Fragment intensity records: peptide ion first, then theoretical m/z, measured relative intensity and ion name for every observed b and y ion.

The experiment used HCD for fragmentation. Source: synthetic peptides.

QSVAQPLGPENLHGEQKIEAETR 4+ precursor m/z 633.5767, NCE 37
175.119	20	y1
216.098	25	b2
276.167	52	y2
315.166	22	b3
386.203	19	b4
405.209	8	y3
423.738	4	y7++
476.246	42	y4
514.262	25	b5
580.799	15	y10++
584.295	14	y15+++
603.303	24	y16+++
605.289	60	y5
611.315	4	b6
640.997	6	y17+++
649.328	45	y11++
673.348	18	y18+++
705.870	10	y12++
718.373	44	y6
762.892	18	y13++
827.413	11	y14++
846.468	17	y7
875.940	38	y15++
904.450	100	y16++
960.992	27	y17++
974.527	14	y8
1009.519	22	y18++
1103.569	14	y9
1160.591	48	y10
1297.650	30	y11
1410.734	4	y12

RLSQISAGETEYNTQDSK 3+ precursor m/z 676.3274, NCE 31
147.113	13	y1
234.145	42	y2
243.145	3	b4++
270.192	4	b2
299.687	5	b5++
343.203	21	b6++
349.172	27	y3
357.224	6	b3
378.722	2	b7++
407.233	13	b8++
471.754	4	b9++
477.230	19	y4
485.283	71	b4
522.278	11	b10++
543.241	4	y9++
578.278	44	y5
586.799	3	b11++
598.367	57	b5
685.399	52	b6
692.321	59	y6
756.436	59	b7
813.458	55	b8
855.384	100	y7
879.395	3	y16++
942.500	64	b9
984.427	39	y8
1043.548	16	b10
1085.475	38	y9
1172.591	29	b11
1214.517	5	y10
1271.539	13	y11
1335.654	2	b12
1342.576	4	y12
1429.608	2	y13
1449.697	2	b13

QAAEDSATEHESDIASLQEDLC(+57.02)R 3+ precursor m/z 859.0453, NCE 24
175.119	11	y1
200.103	22	b2
271.140	11	b3
335.150	11	y2
400.183	7	b4
410.685	15	y6++
448.234	15	y3
467.227	7	y7++
510.743	11	y8++
546.261	7	y9++
563.261	22	y4
686.268	19	b13++
692.303	56	y5
742.810	11	b14++
778.329	15	b15++
820.362	100	y6
821.845	7	b16++
836.883	15	y14++
933.446	33	y7
942.416	7	b18++
951.929	7	y16++
987.447	11	y17++
1020.478	67	y8
1030.963	22	y18++
1088.477	37	y19++
1091.515	48	y9
1152.998	30	y20++
1188.516	63	y21++
1204.599	11	y10
1224.035	7	y22++
1406.658	7	y12